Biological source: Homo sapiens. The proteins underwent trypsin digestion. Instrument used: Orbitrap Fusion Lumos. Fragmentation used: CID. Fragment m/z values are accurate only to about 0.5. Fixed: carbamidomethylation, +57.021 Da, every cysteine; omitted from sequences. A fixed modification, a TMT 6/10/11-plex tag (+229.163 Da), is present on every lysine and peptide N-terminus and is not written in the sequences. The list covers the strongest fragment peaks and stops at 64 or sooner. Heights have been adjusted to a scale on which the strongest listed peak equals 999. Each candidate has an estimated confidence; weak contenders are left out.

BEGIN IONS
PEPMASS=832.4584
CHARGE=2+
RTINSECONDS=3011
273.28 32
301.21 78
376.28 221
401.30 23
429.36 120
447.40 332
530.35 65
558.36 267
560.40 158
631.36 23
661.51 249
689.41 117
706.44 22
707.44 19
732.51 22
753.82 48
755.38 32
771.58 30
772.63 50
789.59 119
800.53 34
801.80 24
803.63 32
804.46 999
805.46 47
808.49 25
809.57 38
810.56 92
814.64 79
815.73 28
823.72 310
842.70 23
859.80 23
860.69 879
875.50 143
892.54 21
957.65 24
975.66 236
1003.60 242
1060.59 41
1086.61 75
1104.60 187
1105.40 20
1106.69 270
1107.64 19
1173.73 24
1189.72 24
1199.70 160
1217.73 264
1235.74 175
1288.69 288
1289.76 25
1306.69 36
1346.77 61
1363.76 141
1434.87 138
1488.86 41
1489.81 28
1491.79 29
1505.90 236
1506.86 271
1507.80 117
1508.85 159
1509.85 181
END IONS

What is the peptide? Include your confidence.
AQEMDAQTIAK [near certain, 99%]

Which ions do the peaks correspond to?
804.46 -> b5 | 860.69 -> y6 | 447.40 -> y2 | 823.72 -> precursor-H2O(2+) | 1288.69 -> b10 | 1106.69 -> y8 | 558.36 -> b3 | 1217.73 -> b9 or y9-H2O | 661.51 -> y4 | 1003.60 -> b7 | 975.66 -> y7 | 376.28 -> y1 | 1104.60 -> b8 | 1235.74 -> y9 | 1199.70 -> b9-H2O | 560.40 -> y3 | 875.50 -> b6 | 1363.76 -> y10 | 429.36 -> b2 | 789.59 -> y5 | 689.41 -> b4 | 301.21 -> b1 | 1086.61 -> b8-H2O | 530.35 -> a3 | 1346.77 -> y10-NH3 | 772.63 -> y5-NH3 | 805.46 -> b5 iso1 | 273.28 -> a1 | 771.58 -> y5-H2O | 1289.76 -> b10 iso1 | 957.65 -> y7-H2O | 1189.72 -> a9 | 401.30 -> a2 | 842.70 -> y6-H2O | 1105.40 -> b8 iso1 | 1107.64 -> y8 iso1

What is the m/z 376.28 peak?
m/z 376.28 is y1: the last residue (K), charge 1+.

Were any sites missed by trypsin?
None were missed.

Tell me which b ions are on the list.
b1, b2, b3, b4, b5, b6, b7, b8 and b10.